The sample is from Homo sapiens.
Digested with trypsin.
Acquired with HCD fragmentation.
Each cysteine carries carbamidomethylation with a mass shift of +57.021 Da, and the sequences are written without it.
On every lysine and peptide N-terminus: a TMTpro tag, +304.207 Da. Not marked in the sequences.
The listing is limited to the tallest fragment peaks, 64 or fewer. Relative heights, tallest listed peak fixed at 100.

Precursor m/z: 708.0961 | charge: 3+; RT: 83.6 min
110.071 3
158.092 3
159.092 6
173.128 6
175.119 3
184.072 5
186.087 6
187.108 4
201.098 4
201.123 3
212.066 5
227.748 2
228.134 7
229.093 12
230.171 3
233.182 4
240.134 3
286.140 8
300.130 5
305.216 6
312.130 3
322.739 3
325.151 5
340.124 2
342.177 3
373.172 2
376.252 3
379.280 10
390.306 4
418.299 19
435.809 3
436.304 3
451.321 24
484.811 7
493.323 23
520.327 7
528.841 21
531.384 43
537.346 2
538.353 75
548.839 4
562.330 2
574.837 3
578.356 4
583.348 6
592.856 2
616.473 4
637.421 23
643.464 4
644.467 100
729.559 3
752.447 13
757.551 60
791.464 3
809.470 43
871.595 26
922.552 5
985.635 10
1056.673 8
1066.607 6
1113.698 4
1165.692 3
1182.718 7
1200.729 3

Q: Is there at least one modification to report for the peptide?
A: No modifications to list.

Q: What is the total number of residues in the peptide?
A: 15 residues in total.

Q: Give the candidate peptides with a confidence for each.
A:
1) LLLINNAGSLGDVSK - high, 99%

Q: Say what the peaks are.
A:
158.092 internal NA-CO
173.128 internal SL-CO
186.087 internal NA
187.108 internal VS
201.098 internal NN-CO
201.123 internal SL
228.134 internal IN
229.093 internal NN
286.140 internal LGD
300.130 internal NNA
305.216 tag ion
342.177 internal INN
373.172 internal SLGD
390.306 a1
418.299 b1
451.321 y1
531.384 b2
538.353 y2
616.473 a3
637.421 y3
644.467 b3
729.559 a4
752.447 y4
757.551 b4
791.464 y5-H2O
809.470 y5
871.595 b5
922.552 y6
985.635 b6
1056.673 b7
1066.607 y8
1113.698 b8
1182.718 b9-H2O
1200.729 b9